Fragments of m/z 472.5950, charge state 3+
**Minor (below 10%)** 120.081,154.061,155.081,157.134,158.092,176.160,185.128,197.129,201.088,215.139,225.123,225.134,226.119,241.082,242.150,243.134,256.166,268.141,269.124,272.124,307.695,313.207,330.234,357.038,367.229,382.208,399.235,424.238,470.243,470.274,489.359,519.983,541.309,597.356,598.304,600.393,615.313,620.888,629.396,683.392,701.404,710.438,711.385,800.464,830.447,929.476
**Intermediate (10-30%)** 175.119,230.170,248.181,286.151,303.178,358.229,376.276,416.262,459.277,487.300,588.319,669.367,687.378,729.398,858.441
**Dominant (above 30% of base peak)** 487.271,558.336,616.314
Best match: [TMT6plex]-QEELEAALQR
Reliability: very strong
Theoretical neutral mass: 1414.7619 Da
Error: +0.9 ppm
Share of listed intensity explained: 84%
Bonds covered: 9 of 9
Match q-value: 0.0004
Organism: Homo sapiens
Precursor neutral mass: 1414.763 Da
Order not shown by the fragments: none
Identified fragments:
int(AL-CO)	157.134
y1-NH3	158.092
y1	175.119
int(AL)	185.128
int(EA)	201.088
int(EL-CO)	215.139
int(EL-H2O)	225.123
whole tag	230.170
int(LQ)	242.150
int(EL)	243.134
int(AAL)	256.166
int(EAA)	272.124
y2-NH3	286.151
y2	303.178
a1	330.234
b1	358.229
y3-NH3	399.235
y3	416.262
a2	459.277
b2-NH3	470.243
y4-NH3	470.274
b2	487.271
y4	487.300
y5-NH3	541.309
y5	558.336
a3	588.319
b3-H2O	598.304
b3	616.314
y6-H2O	669.367
y6	687.378
a4	701.404
b4-H2O	711.385
b4	729.398
y7	800.464
a5	830.447
b5	858.441
b6	929.476

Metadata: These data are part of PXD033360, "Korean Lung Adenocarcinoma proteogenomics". The sample derives from Homo sapiens. Experimental condition: material: lung tissue; clinical group: never-smoker lung adenocarcinoma without EGFR or ALK alteration; extract: tryptic peptides, high-pH reversed-phase fraction, global proteome; fraction: 20. The protease here was trypsin. The peptide ions were fragmented by HCD; the mass spectrometer was Q Exactive.